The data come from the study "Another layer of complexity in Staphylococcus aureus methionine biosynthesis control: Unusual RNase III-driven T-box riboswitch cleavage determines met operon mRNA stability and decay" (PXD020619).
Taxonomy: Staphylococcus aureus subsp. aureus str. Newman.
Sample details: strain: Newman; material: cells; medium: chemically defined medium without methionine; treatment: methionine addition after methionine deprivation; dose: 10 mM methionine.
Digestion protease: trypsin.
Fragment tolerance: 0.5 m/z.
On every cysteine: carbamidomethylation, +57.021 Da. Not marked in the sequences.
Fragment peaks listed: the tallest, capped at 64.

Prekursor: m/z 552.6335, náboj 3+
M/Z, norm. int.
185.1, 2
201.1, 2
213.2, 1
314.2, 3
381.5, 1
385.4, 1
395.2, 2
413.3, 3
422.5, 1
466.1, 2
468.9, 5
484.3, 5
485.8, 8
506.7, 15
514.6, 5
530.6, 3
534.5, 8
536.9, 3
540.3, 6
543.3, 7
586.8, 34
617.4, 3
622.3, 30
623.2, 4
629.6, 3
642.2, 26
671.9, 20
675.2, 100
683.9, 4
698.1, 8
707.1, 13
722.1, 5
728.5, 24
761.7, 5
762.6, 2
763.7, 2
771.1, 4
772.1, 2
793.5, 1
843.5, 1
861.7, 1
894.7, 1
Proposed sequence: SILVAPGKPFGENGNR, probable
PTMs: none; Molecular formula: C73H118N22O22; Mass error: -0.3 ppm; Backbone bonds with an ion: 5 of 15; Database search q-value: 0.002; Taxon: Staphylococcus aureus; Precursor neutral mass: 1654.879 Da; Order not fixed by the main ion series: S1-I2, P6-G11, E12-R16
Assigned peaks: {"201.1": "b(2)", "314.2": "b(3)", "413.3": "b(4)", "484.3": "b(5)", "485.8": "y(14) 3+", "534.5": "b(11) 2+", "586.8": "y(11) 2+", "622.3": "y(12) 2+", "671.9": "y(13) 2+", "675.2": "b(14)-H2O 2+", "728.5": "y(14) 2+"}